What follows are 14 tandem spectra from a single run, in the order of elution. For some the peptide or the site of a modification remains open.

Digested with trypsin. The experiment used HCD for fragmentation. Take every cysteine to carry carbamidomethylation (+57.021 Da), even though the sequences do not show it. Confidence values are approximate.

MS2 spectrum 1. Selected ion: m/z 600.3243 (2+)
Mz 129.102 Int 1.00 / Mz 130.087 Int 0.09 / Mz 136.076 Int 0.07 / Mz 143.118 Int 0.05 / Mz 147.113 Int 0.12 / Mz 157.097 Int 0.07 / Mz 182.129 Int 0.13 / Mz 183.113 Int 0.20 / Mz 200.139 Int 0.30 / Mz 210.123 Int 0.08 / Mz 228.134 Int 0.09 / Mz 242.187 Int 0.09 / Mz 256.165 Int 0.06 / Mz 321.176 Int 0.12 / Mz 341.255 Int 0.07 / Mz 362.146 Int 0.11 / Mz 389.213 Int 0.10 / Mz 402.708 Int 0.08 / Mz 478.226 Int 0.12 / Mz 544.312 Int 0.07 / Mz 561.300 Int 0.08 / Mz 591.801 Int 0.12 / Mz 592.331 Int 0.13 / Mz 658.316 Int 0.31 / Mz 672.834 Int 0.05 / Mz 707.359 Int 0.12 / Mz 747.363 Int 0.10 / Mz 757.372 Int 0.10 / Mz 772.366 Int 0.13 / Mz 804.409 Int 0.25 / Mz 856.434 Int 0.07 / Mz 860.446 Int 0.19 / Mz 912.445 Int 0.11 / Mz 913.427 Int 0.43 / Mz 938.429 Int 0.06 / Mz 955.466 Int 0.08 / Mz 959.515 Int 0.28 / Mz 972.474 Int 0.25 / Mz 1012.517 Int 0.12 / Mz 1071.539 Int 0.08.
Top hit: KVSLNPGDGGGAK
Match confidence: 99%
Calculated mass: 1198.6306 Da
Interpreted peaks: 129.102 y1-H2O+, 658.316 y8+, 200.139 y2-H2O+, 972.474 y11+, 772.366 y9+, 478.226 y11-NH3++, 147.113 y1+, 389.213 y5+, 130.087 y1-NH3+, 1071.539 y12+

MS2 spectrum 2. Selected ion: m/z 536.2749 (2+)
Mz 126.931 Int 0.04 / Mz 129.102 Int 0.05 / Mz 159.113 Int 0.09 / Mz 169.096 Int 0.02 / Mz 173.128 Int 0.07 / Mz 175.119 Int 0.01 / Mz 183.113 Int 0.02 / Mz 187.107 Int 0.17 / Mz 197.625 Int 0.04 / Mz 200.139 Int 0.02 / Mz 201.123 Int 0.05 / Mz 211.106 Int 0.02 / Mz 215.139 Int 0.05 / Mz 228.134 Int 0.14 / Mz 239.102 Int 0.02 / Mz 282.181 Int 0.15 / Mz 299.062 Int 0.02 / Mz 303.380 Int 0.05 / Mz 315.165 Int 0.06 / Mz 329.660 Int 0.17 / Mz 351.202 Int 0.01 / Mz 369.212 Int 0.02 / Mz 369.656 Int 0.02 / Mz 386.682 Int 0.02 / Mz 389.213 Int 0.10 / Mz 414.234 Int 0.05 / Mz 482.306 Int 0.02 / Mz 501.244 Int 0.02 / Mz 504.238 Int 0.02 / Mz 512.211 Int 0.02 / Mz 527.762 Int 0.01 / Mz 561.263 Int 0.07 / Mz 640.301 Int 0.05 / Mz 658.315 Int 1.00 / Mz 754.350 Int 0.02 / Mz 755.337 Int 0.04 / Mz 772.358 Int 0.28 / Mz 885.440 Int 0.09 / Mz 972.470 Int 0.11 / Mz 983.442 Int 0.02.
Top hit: VSLNPGDGGGAK
Match confidence: 99%
Calculated mass: 1070.5356 Da
Interpreted peaks: 658.315 y8+, 772.358 y9+, 187.107 b2+, 329.660 y8++, 282.181 b3-H2O+, 228.134 internal LN, 972.470 y11+, 389.213 y5+, 159.113 a2+, 885.440 y10+, 561.263 y7+, 315.165 y4-NH3+, 640.301 y8-H2O+, 129.102 y1-H2O+, 414.234 b4+, 201.123 y2-NH3+, 755.337 y9-NH3+, 169.096 b2-H2O+, 200.139 y2-H2O+, 386.682 y9++, 754.350 y9-H2O+, 504.238 y6+, 527.762 precursor-NH3++

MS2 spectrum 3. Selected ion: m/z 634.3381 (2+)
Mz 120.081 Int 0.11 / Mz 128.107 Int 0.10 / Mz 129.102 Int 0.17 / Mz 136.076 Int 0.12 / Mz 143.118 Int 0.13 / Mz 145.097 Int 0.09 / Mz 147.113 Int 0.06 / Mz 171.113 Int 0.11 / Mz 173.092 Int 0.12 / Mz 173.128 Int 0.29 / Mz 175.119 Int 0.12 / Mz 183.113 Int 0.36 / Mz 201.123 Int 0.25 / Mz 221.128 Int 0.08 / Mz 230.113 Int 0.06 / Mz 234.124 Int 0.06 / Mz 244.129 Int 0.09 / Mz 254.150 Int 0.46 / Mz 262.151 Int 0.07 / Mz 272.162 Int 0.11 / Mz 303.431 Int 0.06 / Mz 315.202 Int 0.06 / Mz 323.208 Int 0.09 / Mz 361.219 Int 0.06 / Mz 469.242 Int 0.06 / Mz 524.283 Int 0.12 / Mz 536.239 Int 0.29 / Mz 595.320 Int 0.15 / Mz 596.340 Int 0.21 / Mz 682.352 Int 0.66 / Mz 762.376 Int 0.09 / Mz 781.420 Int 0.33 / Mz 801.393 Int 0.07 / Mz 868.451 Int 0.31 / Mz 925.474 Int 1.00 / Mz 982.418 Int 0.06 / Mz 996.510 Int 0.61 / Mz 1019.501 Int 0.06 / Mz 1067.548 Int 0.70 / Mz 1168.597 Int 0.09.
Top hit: VTAAGSVSAYVSR
Match confidence: 99%
Calculated mass: 1266.6568 Da
Interpreted peaks: 925.474 y9+, 1067.548 y11+, 682.352 y6+, 996.510 y10+, 254.150 b3-H2O+, 183.113 b2-H2O+, 781.420 y7+, 868.451 y8+, 173.128 a2+, 201.123 b2+, 595.320 y5+, 175.119 y1+, 524.283 y4+, 136.076 Imm-Y, 173.092 internal TA, 272.162 b3+, 145.097 internal TA-CO, 244.129 internal TAA, 1168.597 y12+, 262.151 y2+, 469.242 b6-H2O+, 361.219 y3+

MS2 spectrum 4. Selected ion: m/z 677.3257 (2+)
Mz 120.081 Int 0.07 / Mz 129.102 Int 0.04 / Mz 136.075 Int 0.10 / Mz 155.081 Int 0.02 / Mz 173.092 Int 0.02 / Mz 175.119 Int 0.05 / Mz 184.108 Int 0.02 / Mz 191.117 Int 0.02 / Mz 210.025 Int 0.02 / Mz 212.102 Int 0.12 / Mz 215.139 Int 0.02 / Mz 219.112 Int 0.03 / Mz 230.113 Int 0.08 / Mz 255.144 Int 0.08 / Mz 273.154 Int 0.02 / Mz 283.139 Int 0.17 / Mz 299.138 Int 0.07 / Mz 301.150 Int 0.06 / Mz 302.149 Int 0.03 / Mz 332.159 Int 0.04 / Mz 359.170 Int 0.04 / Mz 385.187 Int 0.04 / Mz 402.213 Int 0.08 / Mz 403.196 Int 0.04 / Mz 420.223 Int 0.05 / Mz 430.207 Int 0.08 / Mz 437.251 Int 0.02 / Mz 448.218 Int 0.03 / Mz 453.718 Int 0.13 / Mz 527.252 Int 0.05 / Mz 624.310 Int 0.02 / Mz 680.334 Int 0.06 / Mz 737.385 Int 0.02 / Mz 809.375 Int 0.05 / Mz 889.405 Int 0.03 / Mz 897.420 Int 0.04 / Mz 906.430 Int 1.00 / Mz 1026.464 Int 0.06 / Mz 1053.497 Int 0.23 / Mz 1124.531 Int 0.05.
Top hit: AGTAFPENEVYR
Match confidence: 99%
Calculated mass: 1352.6361 Da
Interpreted peaks: 906.430 y7+, 1053.497 y8+, 283.139 b4-H2O+, 453.718 y7++, 212.102 b3-H2O+, 136.075 Imm-Y, 230.113 b3+, 430.207 b5-H2O+, 120.081 Imm-F, 301.150 b4+, 680.334 y5+, 420.223 y3-NH3+, 1124.531 y9+, 527.252 y8++, 175.119 y1+, 809.375 y6+, 219.112 internal AF, 448.218 b5+, 889.405 y7-NH3+, 191.117 internal AF-CO, 173.092 internal TA, 155.081 internal TA-H2O, 273.154 a4+, 437.251 y3+

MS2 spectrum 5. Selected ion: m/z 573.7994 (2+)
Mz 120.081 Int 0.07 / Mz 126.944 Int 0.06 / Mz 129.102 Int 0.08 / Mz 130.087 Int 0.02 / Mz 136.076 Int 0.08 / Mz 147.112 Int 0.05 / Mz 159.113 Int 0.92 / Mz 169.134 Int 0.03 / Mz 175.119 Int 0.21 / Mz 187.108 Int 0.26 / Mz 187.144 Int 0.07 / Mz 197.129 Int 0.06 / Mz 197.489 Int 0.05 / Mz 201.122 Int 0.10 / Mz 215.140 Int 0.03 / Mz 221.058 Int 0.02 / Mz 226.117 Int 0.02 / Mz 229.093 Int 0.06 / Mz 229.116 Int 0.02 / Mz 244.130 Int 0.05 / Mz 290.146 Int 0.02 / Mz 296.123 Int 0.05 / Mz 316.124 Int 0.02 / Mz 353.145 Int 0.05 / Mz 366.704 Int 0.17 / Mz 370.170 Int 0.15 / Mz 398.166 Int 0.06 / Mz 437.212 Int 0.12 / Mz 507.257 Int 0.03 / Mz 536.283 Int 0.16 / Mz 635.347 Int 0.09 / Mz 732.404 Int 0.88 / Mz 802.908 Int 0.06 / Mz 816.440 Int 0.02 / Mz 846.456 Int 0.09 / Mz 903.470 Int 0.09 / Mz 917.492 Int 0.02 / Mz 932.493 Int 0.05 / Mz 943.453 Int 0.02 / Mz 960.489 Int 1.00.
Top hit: SVGGNPVVFDR
Match confidence: 99%
Calculated mass: 1145.5829 Da
Interpreted peaks: 960.489 y9+, 159.113 a2+, 732.404 y6+, 187.108 b2+, 175.119 y1+, 366.704 y6++, 536.283 y4+, 437.212 y3+, 635.347 y5+, 903.470 y8+, 120.081 Imm-F, 398.166 b5-NH3+, 197.129 internal PV, 229.093 internal GGN, 244.130 b3+, 169.134 internal PV-CO, 290.146 y2+, 943.453 y9-NH3+, 226.117 b3-H2O+

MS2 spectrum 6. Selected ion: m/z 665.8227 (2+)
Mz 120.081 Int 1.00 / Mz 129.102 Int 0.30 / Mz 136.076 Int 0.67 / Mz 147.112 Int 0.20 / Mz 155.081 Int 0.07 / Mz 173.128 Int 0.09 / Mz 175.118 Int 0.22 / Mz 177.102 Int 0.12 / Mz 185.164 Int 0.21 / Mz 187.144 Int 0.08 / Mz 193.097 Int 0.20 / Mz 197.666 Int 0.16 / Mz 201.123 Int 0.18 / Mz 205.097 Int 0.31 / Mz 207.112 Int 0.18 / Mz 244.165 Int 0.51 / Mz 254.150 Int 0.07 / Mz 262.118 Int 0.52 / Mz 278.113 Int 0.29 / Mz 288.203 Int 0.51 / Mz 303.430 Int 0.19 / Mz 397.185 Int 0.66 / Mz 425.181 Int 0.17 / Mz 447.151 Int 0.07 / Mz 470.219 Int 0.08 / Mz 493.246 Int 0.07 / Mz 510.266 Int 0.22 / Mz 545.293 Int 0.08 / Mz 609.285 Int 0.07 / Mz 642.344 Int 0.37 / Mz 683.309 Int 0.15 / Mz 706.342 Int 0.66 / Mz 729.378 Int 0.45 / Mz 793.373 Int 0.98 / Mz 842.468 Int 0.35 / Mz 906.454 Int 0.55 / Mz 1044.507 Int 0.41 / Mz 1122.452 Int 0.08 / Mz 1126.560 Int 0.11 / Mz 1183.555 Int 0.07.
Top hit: FGGYLSPSM(ox)DLK
Match confidence: 99%
Calculated mass: 1329.6275 Da
Interpreted peaks: 120.081 Imm-F, 793.373 y7+, 136.076 Imm-Y, 397.185 y7++, 706.342 y6+, 906.454 y8+, 262.118 b3+, 729.378 y7-CH4SO+, 642.344 y6-CH4SO+, 205.097 b2+, 129.102 y1-H2O+, 278.113 internal GGY, 147.112 y1+, 201.123 internal LS, 425.181 b4+, 177.102 a2+, 1126.560 y10+, 173.128 internal LS-CO, 545.293 y5-CH4SO+, 447.151 internal PSM(ox)D, 609.285 y5+, 1183.555 y11+

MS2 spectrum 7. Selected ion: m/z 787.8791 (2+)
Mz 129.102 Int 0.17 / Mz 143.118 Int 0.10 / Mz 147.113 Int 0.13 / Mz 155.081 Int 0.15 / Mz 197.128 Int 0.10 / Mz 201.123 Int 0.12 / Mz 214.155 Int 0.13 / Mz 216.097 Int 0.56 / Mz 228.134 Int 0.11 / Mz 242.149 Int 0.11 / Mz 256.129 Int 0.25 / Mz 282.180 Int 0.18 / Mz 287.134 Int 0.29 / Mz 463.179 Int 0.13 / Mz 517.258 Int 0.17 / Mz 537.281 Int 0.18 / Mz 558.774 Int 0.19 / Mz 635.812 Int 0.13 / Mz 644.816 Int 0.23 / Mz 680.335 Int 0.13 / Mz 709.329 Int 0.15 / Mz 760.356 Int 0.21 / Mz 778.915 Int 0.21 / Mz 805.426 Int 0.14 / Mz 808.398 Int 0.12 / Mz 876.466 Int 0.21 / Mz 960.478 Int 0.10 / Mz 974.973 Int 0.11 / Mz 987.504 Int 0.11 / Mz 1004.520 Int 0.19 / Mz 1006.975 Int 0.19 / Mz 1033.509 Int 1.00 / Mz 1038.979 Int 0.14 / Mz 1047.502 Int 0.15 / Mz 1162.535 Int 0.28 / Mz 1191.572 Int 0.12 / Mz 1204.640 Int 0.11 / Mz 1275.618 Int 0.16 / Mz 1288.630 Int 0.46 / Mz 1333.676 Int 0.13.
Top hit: SQAPGTPGAVGDFGWK
Match confidence: 90%
Calculated mass: 1573.7525 Da
Interpreted peaks: 1033.509 y10+, 216.097 b2+, 1288.630 y13+, 287.134 b3+, 256.129 internal PGT, 644.816 y13++, 558.774 y11-H2O++, 537.281 y4+, 129.102 y1-H2O+, 517.258 y10++, 155.081 internal PG, 709.329 y6+, 680.335 y14++, 147.113 y1+, 635.812 y13-H2O++, 1191.572 y12+, 808.398 y7+, 228.134 internal GAV

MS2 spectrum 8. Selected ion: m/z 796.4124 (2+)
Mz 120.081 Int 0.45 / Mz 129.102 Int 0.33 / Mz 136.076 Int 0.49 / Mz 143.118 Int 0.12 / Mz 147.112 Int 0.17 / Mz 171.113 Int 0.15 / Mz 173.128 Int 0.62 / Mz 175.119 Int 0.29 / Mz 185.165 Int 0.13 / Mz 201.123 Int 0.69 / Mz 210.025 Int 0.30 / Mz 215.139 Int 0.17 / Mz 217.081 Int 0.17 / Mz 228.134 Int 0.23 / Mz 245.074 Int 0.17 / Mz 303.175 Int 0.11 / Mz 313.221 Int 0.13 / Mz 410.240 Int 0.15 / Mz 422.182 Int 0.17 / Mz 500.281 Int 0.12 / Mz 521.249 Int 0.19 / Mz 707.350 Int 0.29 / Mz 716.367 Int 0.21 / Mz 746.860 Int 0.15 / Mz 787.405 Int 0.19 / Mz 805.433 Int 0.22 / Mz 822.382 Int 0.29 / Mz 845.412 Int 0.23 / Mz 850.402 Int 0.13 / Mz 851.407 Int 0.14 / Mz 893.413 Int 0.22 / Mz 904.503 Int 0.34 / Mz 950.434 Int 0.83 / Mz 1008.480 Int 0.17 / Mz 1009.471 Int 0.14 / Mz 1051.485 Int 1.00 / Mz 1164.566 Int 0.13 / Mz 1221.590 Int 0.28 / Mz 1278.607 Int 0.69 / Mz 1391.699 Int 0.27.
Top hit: TVIGGLTGADSVVCSR
Match confidence: 99%
Calculated mass: 1590.8036 Da
Interpreted peaks: 1051.485 y10+, 950.434 y9+, 201.123 b2+, 1278.607 y13+, 173.128 a2+, 707.350 y6+, 175.119 y1+, 822.382 y7+, 1221.590 y12+, 1391.699 y14+, 228.134 internal IGG, 893.413 y8+, 787.405 precursor-H2O++, 521.249 y4+, 215.139 internal LT, 422.182 y3+, 410.240 b5-H2O+, 171.113 internal IG, 1164.566 y11+, 143.118 internal IG-CO

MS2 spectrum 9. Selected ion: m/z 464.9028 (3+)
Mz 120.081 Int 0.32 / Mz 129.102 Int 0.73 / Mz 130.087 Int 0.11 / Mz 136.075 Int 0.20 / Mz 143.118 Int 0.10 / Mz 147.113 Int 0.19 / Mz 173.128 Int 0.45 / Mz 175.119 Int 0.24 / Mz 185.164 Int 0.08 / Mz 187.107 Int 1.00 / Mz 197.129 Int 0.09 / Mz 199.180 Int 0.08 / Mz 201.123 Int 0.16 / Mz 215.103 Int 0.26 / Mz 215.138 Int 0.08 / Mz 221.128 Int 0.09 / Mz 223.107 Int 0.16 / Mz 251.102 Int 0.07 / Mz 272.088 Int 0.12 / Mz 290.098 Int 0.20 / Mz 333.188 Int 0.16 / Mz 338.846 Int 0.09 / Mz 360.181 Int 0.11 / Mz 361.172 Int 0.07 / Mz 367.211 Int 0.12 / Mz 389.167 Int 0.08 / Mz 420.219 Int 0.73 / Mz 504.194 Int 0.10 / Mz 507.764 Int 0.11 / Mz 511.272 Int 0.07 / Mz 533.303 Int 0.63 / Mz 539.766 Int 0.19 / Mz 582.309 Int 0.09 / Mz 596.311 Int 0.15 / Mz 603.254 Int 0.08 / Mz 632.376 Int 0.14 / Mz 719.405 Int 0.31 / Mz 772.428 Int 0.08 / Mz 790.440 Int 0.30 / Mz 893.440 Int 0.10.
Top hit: DVSSDVASVLSASR
Match confidence: 99%
Calculated mass: 1391.6892 Da
Interpreted peaks: 187.107 a2+, 420.219 y4+, 533.303 y5+, 173.128 internal LS-CO, 719.405 y7+, 790.440 y8+, 215.103 b2+, 175.119 y1+, 290.098 internal SSD, 333.188 y3+, 201.123 internal LS, 632.376 y6+, 272.088 internal SSD-H2O, 504.194 b5+, 389.167 b4+, 772.428 y8-H2O+, 361.172 a4+

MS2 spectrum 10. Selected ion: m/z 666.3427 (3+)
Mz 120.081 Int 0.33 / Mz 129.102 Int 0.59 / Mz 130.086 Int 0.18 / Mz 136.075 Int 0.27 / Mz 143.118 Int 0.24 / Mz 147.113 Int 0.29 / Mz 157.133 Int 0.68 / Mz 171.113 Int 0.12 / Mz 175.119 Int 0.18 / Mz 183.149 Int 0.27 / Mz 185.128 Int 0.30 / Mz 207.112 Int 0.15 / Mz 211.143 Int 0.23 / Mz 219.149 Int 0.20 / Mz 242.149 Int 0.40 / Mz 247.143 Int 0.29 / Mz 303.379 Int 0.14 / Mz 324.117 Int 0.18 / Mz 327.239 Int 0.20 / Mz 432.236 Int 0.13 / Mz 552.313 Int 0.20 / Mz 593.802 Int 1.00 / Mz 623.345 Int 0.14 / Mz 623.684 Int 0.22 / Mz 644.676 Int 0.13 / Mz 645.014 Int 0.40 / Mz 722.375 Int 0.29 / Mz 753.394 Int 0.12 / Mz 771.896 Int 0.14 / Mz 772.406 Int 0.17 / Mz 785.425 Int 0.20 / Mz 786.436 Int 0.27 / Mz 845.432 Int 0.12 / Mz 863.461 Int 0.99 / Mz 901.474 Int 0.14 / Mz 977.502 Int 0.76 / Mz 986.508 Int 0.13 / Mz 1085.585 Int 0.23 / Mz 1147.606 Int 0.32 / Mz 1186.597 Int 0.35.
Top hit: EDPLVTGVPGNQNPFKER
Match confidence: 60%
Interpreted peaks: 593.802 y10++, 1186.597 y10+, 120.081 Imm-F, 722.375 y13++, 175.119 y1+, 324.117 b3-H2O+, 772.406 y6-H2O+

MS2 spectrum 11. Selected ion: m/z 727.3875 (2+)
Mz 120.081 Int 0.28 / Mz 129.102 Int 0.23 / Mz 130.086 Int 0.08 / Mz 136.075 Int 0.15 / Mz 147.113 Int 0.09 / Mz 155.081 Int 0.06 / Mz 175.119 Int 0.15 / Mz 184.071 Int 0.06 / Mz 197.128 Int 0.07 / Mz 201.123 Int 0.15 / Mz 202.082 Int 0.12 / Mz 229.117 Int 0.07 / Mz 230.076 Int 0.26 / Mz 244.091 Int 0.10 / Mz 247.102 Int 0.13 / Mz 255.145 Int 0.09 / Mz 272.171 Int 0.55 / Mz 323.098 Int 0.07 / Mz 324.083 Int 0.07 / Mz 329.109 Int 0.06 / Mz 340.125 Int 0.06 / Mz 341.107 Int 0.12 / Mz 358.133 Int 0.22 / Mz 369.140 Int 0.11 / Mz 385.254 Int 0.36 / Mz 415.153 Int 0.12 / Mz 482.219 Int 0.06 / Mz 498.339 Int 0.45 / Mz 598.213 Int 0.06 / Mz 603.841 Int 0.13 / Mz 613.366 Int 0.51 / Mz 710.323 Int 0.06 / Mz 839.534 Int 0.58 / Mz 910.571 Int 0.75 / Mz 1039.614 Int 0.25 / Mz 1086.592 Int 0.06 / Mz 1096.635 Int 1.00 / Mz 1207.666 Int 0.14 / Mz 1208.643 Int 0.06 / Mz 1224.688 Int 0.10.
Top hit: NDQGEALLDILPR
Match confidence: 99%
Calculated mass: 1452.7573 Da
Interpreted peaks: 1096.635 y10+, 910.571 y8+, 839.534 y7+, 272.171 y2+, 613.366 y5+, 498.339 y4+, 385.254 y3+, 230.076 b2+, 1039.614 y9+, 358.133 b3+, 201.123 internal LD-CO, 175.119 y1+, 1207.666 y11-NH3+, 603.841 y11-H2O++, 415.153 b4+, 341.107 b3-NH3+, 202.082 a2+, 1224.688 y11+, 244.091 internal DQ, 255.145 y2-NH3+, 229.117 internal LD, 598.213 b6-NH3+, 340.125 b3-H2O+

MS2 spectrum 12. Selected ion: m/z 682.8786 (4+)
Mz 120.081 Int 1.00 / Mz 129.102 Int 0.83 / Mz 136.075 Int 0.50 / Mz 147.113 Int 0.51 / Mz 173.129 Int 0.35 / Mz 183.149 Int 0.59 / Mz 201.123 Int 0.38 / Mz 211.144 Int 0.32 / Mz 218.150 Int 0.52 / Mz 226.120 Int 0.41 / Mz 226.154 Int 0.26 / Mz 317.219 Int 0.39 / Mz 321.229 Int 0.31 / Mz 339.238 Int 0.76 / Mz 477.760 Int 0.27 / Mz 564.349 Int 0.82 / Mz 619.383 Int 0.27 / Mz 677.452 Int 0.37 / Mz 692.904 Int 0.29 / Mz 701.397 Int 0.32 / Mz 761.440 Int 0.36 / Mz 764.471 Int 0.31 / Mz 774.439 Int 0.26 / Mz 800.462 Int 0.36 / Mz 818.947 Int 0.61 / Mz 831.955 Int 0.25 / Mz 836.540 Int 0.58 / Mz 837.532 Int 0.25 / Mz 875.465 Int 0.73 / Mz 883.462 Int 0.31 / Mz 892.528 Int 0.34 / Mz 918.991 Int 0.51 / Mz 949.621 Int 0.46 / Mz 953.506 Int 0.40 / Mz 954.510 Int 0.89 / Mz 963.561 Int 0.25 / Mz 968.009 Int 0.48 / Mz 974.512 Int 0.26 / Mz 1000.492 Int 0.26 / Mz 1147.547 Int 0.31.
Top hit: KPIPQLSQAEDSDEQLLGHLLVVAK
Match confidence: 99%
Calculated mass: 2727.4807 Da
Interpreted peaks: 129.102 y1-H2O+, 564.349 b5+, 339.238 b3+, 818.947 y15++, 183.149 internal PI-CO, 836.540 y8+, 218.150 y2+, 918.991 y17++, 147.113 y1+, 949.621 y9+, 226.120 internal PQ, 317.219 y3+, 201.123 y2-NH3+, 761.440 y14++, 892.528 b8+, 211.144 internal PI, 883.462 y16++, 764.471 b7+, 321.229 b3-H2O+, 226.154 b2+, 974.512 y18-NH3++, 963.561 b9+

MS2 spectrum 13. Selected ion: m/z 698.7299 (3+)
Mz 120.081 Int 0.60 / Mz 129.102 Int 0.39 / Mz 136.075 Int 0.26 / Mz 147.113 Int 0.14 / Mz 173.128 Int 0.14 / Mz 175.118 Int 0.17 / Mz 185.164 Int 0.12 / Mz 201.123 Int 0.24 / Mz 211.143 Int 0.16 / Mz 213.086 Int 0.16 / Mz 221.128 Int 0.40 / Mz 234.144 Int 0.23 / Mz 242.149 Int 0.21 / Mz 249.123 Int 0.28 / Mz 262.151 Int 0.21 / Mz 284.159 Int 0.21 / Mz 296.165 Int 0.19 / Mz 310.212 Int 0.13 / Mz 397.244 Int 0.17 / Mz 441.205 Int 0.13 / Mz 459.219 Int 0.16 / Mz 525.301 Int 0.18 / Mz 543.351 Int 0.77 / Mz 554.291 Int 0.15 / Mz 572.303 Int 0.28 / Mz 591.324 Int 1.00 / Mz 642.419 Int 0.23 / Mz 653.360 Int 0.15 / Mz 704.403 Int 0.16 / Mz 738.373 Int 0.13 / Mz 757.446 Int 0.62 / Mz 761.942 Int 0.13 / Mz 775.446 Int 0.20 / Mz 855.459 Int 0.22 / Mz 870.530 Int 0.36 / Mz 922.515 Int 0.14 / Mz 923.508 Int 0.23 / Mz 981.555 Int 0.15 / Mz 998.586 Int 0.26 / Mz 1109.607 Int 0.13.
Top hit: LSSGGAVPSVLQQIDVPLVSK
Match confidence: 99%
Calculated mass: 2093.1732 Da
Interpreted peaks: 543.351 y5+, 757.446 y7+, 129.102 y1-H2O+, 870.530 y8+, 572.303 b7+, 998.586 y9+, 201.123 b2+, 642.419 y6+, 234.144 y2+, 855.459 b10+, 242.149 internal LQ, 284.159 internal VPS, 525.301 internal PSVLQ, 397.244 internal PSVL, 211.143 internal PL, 653.360 internal PSVLQQ, 554.291 b7-H2O+, 981.555 y9-NH3+, 147.113 y1+, 173.128 a2+, 310.212 internal VPL, 738.373 b9-H2O+, 761.942 y14++

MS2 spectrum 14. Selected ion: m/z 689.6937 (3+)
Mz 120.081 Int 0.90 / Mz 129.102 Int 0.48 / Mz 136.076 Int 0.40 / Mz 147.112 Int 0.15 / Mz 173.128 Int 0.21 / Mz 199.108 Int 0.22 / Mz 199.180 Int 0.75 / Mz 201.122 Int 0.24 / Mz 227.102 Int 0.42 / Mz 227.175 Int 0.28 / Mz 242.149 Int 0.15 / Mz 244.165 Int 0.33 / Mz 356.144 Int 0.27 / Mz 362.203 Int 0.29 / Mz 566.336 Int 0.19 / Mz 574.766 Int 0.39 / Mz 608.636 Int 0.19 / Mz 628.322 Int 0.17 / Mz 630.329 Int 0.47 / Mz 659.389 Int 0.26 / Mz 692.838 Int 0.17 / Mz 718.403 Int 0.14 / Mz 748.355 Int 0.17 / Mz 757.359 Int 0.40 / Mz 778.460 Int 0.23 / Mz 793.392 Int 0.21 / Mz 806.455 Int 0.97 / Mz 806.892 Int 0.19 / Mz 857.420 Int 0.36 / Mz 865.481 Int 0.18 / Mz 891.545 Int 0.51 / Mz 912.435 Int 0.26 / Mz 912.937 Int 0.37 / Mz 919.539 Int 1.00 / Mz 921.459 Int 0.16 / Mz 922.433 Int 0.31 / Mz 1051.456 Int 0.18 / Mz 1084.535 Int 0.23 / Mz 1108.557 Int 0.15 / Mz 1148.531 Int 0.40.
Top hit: FRLELFLPEEYPM(ox)AAPK
Match confidence: 99%
Calculated mass: 2066.0547 Da
Interpreted peaks: 919.539 b7+, 806.455 b6+, 120.081 Imm-F, 891.545 a7+, 129.102 y1-H2O+, 630.329 y6+, 227.102 internal PE, 136.076 Imm-Y, 1148.531 y10+, 574.766 y10++, 244.165 y2+, 922.433 y8+, 356.144 internal PEE, 659.389 b5+, 778.460 a6+, 1084.535 y10-CH4SO+, 199.108 internal PE-CO, 793.392 y7+, 147.112 y1+